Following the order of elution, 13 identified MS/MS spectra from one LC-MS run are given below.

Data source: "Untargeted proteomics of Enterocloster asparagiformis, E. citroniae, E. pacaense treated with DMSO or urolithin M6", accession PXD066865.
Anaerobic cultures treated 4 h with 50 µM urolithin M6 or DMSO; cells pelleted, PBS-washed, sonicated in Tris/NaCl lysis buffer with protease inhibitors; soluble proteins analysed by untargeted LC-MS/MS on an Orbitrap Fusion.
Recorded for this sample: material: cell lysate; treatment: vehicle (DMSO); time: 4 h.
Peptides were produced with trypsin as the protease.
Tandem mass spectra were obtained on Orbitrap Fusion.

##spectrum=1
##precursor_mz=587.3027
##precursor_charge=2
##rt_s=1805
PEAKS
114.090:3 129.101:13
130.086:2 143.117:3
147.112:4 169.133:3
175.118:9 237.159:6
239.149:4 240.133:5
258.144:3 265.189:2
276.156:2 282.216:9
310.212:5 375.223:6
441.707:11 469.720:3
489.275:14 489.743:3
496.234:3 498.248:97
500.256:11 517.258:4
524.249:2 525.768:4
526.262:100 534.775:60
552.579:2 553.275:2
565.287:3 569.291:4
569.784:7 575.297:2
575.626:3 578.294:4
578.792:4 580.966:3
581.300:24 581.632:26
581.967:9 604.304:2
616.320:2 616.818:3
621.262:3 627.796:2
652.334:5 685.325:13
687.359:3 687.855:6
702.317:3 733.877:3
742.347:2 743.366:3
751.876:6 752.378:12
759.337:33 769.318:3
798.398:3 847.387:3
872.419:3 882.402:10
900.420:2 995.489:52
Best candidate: GLRNEDGTGVR, 0.90
Chemical formula: C46H80N18O18 | Calculated monoisotopic mass: 1172.5898 Da
Fragment matches:
mz,ion
143.117,a2
175.118,y1
441.707,b9-H2O++
489.275,y5
553.275,b5-NH3
578.294,p-H2O++
578.792,p-NH3++
604.304,y6
685.325,b6
742.347,b7
847.387,y8
872.419,a9
882.402,b9-H2O
900.420,b9

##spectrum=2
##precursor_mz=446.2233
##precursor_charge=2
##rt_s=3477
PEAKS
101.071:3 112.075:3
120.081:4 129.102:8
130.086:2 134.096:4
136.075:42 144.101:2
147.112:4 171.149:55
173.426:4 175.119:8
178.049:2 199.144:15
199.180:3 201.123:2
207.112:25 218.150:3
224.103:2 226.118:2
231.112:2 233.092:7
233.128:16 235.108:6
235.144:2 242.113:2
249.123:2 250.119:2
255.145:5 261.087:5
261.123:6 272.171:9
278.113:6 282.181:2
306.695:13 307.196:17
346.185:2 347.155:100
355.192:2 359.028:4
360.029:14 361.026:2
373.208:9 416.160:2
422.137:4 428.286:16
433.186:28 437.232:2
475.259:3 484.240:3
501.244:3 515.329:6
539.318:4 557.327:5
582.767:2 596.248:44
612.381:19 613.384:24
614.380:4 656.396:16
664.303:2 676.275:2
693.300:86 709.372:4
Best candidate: VVPYC[+58.0055]PR, 0.90
Fragment matches:
mz,ion
136.075,immonium Y
171.149,a2
175.119,y1
199.144,b2
233.128,int PY-CO
255.145,y2-NH3
261.123,int PY
272.171,y2
347.155,y5++
416.160,y3-NH3
422.137,int PYC[+58.0055]
433.186,y3
596.248,y4
676.275,y5-NH3
693.300,y5

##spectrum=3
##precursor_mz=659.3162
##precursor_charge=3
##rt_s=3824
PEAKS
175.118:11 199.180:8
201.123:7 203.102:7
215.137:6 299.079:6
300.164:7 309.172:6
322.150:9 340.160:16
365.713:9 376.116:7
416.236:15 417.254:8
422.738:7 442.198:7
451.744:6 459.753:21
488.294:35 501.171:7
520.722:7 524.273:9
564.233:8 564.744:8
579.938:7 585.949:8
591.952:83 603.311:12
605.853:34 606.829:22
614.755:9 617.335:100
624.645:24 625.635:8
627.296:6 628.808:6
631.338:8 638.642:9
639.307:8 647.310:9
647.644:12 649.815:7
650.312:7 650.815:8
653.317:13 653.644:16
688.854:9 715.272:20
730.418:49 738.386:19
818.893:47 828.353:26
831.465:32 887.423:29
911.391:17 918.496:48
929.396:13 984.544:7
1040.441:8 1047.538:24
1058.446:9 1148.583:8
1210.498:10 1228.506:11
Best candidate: TTHC[+58.0055]VDLTESTIEANKR, 0.90
Fragment matches:
mz,ion
175.118,y1
203.102,b2
215.137,int LT
299.079,int HC[+58.0055]
300.164,y5-H2O++
309.172,y5++
322.150,b3-H2O
340.160,b3
365.713,y6++
376.116,int C[+58.0055]VD
416.236,y7++
417.254,y3
459.753,y8++
488.294,y4
501.171,b4
520.722,b9-H2O++
524.273,y9++
564.233,b10-H2O++
591.952,y15+++
614.755,b11-H2O++
617.335,y5
625.635,y16+++
631.338,y11++
653.317,p-H2O+++
653.644,p-NH3+++
688.854,y12++
715.272,b6
730.418,y6
738.386,y13++
818.893,y14++
828.353,b7
831.465,y7
887.423,y15++
911.391,b8-H2O
918.496,y8
929.396,b8
1040.441,b9-H2O
1047.538,y9
1058.446,b9
1148.583,y10
1228.506,b11-H2O

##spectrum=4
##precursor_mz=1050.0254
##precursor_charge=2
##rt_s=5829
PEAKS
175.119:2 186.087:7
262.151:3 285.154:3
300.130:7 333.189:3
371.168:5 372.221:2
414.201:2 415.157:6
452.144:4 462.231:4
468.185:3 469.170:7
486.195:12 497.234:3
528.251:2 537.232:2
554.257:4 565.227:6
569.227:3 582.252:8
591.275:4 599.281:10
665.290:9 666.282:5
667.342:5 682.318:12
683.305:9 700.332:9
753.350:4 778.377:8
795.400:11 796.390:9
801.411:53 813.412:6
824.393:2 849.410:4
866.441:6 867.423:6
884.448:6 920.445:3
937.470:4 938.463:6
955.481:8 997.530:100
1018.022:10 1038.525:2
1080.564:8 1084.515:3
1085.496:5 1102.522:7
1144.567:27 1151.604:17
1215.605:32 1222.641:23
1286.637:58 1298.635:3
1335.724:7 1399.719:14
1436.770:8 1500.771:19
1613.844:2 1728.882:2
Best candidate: ANNADITIAAM[Oxidation]PVPIEEASR, 0.99
Chemical formula: C88H147N25O32S | Calculated monoisotopic mass: 2098.0365 Da
Fragment matches:
mz,ion
175.119,y1
186.087,b2
262.151,y2
300.130,b3
333.189,y3
371.168,b4
414.201,int NADI
415.157,int NNAD
462.231,y4
468.185,b5-H2O
469.170,b5-NH3
486.195,b5
582.252,b6-NH3
591.275,y5
599.281,b6
682.318,b7-H2O
683.305,b7-NH3
700.332,b7
795.400,b8-H2O
796.390,b8-NH3
801.411,y7
813.412,b8
866.441,b9-H2O
867.423,b9-NH3
884.448,b9
937.470,b10-H2O
938.463,b10-NH3
955.481,b10
997.530,y9
1018.022,p-CH4SO++
1038.525,b11-CH4SO
1080.564,y10-CH4SO
1084.515,b11-H2O
1085.496,b11-NH3
1102.522,b11
1144.567,y10
1151.604,y11-CH4SO
1215.605,y11
1222.641,y12-CH4SO
1286.637,y12
1298.635,b13
1335.724,y13-CH4SO
1399.719,y13
1436.770,y14-CH4SO
1500.771,y14
1613.844,y15
1728.882,y16

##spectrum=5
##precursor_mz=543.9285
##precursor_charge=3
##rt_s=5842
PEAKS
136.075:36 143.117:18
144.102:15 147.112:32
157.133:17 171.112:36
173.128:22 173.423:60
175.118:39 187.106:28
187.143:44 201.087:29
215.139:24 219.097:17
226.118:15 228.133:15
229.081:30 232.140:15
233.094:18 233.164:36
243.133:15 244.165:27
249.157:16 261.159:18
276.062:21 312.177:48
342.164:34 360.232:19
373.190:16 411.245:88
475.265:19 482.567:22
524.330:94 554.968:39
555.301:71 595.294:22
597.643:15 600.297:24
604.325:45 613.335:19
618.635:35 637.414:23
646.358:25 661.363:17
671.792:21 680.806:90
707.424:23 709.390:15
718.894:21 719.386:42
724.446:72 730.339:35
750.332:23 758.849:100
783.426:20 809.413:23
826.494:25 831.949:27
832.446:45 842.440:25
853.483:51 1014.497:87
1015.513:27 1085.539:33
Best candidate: IGVC[+58.0055]NAC[+58.0055]ESLLVHR, 0.90
Fragment matches:
mz,ion
143.117,a2
171.112,b2
175.118,y1
276.062,int C[+58.0055]N
312.177,y2
411.245,y3
524.330,y4
600.297,y10++
637.414,y5
671.792,y11-H2O++
680.806,y11++
707.424,y6-NH3
724.446,y6
730.339,y12++
750.332,y13-NH3++
758.849,y13++
853.483,y7
1014.497,y8
1085.539,y9

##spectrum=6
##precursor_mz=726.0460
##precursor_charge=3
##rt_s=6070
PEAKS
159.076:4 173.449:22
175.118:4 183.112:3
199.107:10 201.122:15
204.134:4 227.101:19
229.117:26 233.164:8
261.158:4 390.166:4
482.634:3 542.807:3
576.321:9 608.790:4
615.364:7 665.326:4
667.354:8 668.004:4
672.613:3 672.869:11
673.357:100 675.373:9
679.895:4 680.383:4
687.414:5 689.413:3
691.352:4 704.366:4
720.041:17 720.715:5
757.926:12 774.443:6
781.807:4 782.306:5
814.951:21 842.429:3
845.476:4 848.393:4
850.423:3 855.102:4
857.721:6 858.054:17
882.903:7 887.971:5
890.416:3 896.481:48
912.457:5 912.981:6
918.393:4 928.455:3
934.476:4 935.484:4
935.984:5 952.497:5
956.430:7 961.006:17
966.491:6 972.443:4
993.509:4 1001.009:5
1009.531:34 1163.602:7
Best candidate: GTPEYNGVEGRVDIITGTLGK, 0.90
Chemical formula: C94H154N26O33 | Calculated monoisotopic mass: 2175.1172 Da | Species: [Clostridium] asparagiforme
Fragment matches:
mz,ion
159.076,b2
201.122,y4-NH3++
204.134,y2
390.166,int PEY
615.364,y12++
673.357,y19+++
689.413,y7
720.041,p-H2O+++
757.926,y15++
814.951,y16++
842.429,b16-H2O++
887.971,y17-NH3++
896.481,y17++
952.497,y18-NH3++
961.006,y18++
1001.009,y19-NH3++
1009.531,y19++

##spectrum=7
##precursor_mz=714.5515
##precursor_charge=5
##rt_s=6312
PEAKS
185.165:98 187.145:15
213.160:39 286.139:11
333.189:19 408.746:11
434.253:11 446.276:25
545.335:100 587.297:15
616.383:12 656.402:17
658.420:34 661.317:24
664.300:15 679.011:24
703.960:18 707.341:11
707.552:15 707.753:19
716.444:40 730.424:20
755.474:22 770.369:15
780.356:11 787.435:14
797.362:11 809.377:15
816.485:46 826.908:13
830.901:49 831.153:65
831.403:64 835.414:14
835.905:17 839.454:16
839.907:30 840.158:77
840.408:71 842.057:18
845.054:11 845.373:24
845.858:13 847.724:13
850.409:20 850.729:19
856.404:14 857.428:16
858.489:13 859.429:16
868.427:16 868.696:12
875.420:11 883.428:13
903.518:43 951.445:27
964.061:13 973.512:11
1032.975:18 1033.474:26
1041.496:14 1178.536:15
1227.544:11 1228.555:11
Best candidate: VLSEQTAEREEHETFDYKETGSVSTGLGDLLK, 0.90
Chemical formula: C153H242N40O58 | Calculated monoisotopic mass: 3567.7217 Da | Species: Enterocloster citroniae
Fragment matches:
mz,ion
185.165,a2
187.145,y3++
213.160,b2
286.139,int LGD
408.746,y8++
545.335,y5
658.420,y6
816.485,y8
840.408,b8-H2O
856.404,b22+++
903.518,y9
951.445,b16++
1032.975,b17++
1033.474,b17++ iso1

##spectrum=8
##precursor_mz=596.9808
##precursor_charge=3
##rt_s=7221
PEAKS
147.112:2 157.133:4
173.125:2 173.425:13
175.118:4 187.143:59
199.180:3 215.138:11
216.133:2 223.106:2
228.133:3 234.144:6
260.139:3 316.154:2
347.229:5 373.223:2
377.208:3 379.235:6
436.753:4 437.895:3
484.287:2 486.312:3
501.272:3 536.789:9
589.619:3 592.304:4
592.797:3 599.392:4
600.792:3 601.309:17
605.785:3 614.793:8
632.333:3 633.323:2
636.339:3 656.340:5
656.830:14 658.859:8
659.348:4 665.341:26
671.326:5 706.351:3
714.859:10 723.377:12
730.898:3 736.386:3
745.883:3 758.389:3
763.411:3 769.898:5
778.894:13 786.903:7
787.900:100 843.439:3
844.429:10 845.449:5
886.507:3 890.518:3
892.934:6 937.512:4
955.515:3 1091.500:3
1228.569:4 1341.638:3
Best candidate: TIEEYVRDIWHLSK, 0.99
Chemical formula: C82H125N21O24 | Calculated monoisotopic mass: 1787.9206 Da | Species: [Clostridium] asparagiforme
Fragment matches:
mz,ion
147.112,y1
187.143,a2
215.138,b2
216.133,y2-H2O
234.144,y2
347.229,y3
484.287,y4
658.859,y10++
714.859,y11-NH3++
723.377,y11++
769.898,b12-NH3++
778.894,y12-H2O++
787.900,y12++
844.429,y13++

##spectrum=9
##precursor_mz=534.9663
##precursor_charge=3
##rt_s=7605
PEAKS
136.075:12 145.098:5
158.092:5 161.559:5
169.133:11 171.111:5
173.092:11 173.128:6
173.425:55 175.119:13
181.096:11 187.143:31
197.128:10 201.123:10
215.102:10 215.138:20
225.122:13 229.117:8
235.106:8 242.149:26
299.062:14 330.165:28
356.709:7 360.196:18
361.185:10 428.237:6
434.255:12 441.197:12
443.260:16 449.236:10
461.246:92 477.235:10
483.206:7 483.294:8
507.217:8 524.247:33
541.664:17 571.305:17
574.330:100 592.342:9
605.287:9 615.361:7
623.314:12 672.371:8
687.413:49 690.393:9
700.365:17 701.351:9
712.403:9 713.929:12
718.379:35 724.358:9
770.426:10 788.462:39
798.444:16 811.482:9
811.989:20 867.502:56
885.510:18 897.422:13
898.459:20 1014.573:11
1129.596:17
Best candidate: IQTLDFPTLLTNAR, 0.99
Chemical formula: C72H119N19O22 | Calculated monoisotopic mass: 1601.8777 Da | Species: Enterocloster hominis
Fragment matches:
mz,ion
158.092,y1-NH3
175.119,y1
187.143,int TL-CO
197.128,int TL-H2O
201.123,int LD-CO
215.138,int TL
225.122,b2-NH3
229.117,int LD
242.149,b2
330.165,int TLD
360.196,y3
434.255,y8-H2O++
443.260,y8++
461.246,y4
477.235,int TLDF
571.305,b5
574.330,y5
672.371,y12-H2O++
687.413,y6
700.365,b6-H2O
701.351,b6-NH3
718.379,b6
788.462,y7
867.502,y8-H2O
885.510,y8
898.459,b8-H2O
1014.573,y9-H2O
1129.596,y10-H2O

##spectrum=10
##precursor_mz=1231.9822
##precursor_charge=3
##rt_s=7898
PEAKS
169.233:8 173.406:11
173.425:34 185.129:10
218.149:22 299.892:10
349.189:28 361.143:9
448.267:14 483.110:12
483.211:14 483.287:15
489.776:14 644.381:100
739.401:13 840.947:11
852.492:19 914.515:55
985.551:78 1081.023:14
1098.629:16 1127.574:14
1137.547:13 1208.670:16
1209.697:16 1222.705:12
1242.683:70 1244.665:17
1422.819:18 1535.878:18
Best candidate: IAEPLSQIDKITIIGGGGNDSESGVGSIAGNVPVVMAK, 0.90
Chemical formula: C159H269N43O55S | Calculated monoisotopic mass: 3692.9295 Da | Species: Enterocloster citroniae
Fragment matches:
mz,ion
185.129,b2
218.149,y2
349.189,y3
448.267,y4
644.381,y6
739.401,b7
852.492,b8
914.515,y9
985.551,y10
1098.629,y11
1127.574,y25-H2O++
1208.670,b11
1242.683,y13
1422.819,b13
1535.878,b14

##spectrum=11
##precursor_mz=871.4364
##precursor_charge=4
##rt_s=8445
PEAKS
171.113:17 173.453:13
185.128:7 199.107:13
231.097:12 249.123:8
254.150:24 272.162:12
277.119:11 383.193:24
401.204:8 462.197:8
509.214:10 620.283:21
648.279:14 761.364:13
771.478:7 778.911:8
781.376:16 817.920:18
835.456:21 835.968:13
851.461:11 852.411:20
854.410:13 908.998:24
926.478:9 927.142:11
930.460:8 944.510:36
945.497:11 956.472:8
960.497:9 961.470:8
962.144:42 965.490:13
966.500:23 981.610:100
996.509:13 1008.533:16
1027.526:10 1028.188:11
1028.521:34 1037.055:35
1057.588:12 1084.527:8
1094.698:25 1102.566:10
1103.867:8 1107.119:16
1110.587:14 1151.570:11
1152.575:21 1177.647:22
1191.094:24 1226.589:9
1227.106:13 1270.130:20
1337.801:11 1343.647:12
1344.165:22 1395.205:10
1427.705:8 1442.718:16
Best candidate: GITEPTPTFSAC[+58.0055]FGQAFLELHPTKYAEELVK, 0.90
Fragment matches:
mz,ion
171.113,b2
199.107,int PT
231.097,int TE
249.123,int TF
254.150,b3-H2O
272.162,b3
383.193,b4-H2O
401.204,b4
778.911,y13++
835.456,y14++
851.461,y7
908.998,y15++
926.478,b9-H2O
944.510,y16++
962.144,y25+++
1008.533,y17++
1028.188,y27+++
1028.521,y18-NH3++
1037.055,y18++
1084.527,b11-H2O
1110.587,y19++
1177.647,y10
1191.094,y20++
1270.130,y22++
1343.647,y23++
1442.718,y25++

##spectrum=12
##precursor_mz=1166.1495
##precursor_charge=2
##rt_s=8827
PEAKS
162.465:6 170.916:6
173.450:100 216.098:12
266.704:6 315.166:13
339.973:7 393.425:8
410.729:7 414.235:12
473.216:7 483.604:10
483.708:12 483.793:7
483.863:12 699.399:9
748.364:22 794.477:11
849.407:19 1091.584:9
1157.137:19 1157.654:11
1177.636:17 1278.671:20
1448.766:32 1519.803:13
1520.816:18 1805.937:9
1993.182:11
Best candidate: TNVVLATLAGLTSLKTPEEFAR, 0.90
Chemical formula: C104H175N27O33 | Calculated monoisotopic mass: 2330.2846 Da
Fragment matches:
mz,ion
216.098,b2
315.166,b3
414.235,b4
699.399,b7
748.364,y6
794.477,b8-H2O
849.407,y7
1157.137,p-H2O++
1157.654,p-NH3++
1177.636,y10
1278.671,y11
1448.766,y13
1519.803,y14
1520.816,y14 iso1

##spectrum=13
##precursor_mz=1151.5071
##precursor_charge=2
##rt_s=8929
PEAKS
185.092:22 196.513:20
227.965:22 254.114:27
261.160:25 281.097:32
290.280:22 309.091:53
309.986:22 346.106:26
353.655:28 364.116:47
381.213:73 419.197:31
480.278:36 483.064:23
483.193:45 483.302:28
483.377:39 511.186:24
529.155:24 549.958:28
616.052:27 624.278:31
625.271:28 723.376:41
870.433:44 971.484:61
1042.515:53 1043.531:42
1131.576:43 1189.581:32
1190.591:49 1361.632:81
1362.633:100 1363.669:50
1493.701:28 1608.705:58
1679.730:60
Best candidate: TTC[+58.0055]FLADMGDFATFNEVYAK, 0.90
Species: Enterocloster hominis
Fragment matches:
mz,ion
185.092,b2-H2O
346.106,b3-H2O
364.116,b3
381.213,y3
480.278,y4
483.193,a4
511.186,b4
624.278,b5
723.376,y6
870.433,y7
971.484,y8
1042.515,y9
1189.581,y10
1361.632,y12
1362.633,y12 iso1